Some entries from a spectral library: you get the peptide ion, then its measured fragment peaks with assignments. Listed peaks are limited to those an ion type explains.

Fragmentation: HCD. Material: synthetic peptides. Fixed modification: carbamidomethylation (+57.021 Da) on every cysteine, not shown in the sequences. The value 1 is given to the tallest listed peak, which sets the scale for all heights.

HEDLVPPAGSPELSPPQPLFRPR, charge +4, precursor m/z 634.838
110.071=0.23 [immonium H]
120.081=0.05 [immonium F]
141.102=0.04 [PA-CO internal]
169.097=0.05 [PA internal]
195.113=0.06 [PP internal]
199.107=0.18 [PE-CO internal]
226.118=0.14 [PQ internal]
227.102=0.31 [PE internal]
239.113=0.05 [a2]
266.150=0.12 [PPA internal]
267.109=0.18 [b2]
272.172=0.09 [y2]
313.150=0.07 [PAGS internal]
314.136=0.04 [SPE internal]
323.172=0.21 [PPQ internal]
340.187=0.09 [PEL internal]
346.174=0.09 [b6(2+)]
364.125=0.10 [b3-H2O]
382.136=0.26 [b3]
393.242=0.09 [y6(2+)]
410.203=0.20 [SPPQ internal]
427.220=0.04 [SPEL internal]
457.271=0.05 [y7(2+)]
467.225=0.13 [a4]
495.219=0.50 [b4]
505.799=0.15 [y8(2+)]
511.956=0.04 [y13(3+)]
512.293=0.07 [y13(3+) iso1]
545.811=0.17 [y9-NH3(2+)]
554.325=0.71 [y9(2+)]
566.293=0.28 [a5]
594.288=1.00 [b5]
597.841=0.48 [y10(2+)]
648.356=0.11 [y18(3+)]
648.688=0.15 [y18(3+) iso1]
654.383=0.44 [y11(2+)]
709.900=0.05 [y12-H2O(2+)]
710.395=0.06 [y12-NH3(2+)]
718.905=0.24 [y12(2+)]
767.430=0.56 [y13(2+)]
785.480=0.18 [y6]
810.948=0.05 [y14(2+)]
839.456=0.21 [y15(2+)]
866.467=0.05 [y16-NH3(2+)]
874.976=0.15 [y16(2+)]
914.501=0.08 [y17-H2O(2+)]
923.504=0.29 [y17(2+)]
993.559=0.08 [y8-NH3]
1003.484=0.04 [b10]
1010.589=0.11 [y8]
1090.612=0.09 [y9-NH3]
1107.647=0.10 [y9]
Chance of being right: 99%

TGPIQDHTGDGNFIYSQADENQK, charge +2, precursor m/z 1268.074
389.214=0.08 [y3]
518.255=0.20 [y4]
612.299=0.07 [b6]
633.281=0.09 [y5]
704.317=0.12 [y6]
749.362=0.07 [b7]
832.397=0.06 [b8-H2O]
850.402=0.10 [b8]
919.412=0.19 [y8]
1022.454=0.29 [b10]
1075.472=0.05 [y19-NH3(2+)]
1082.488=0.18 [y9]
1189.032=0.09 [y21(2+)]
1195.017=0.09 [b22(2+)]
1195.540=0.14 [y10]
1259.064=0.50 [p-H2O(2+)]
1259.567=1.00 [p-NH3(2+)]
1340.577=0.09 [b13]
1453.684=0.15 [b14]
1513.692=0.23 [y13]
1831.835=0.06 [b17]
1923.850=0.09 [y17]
Chance of being right: 99%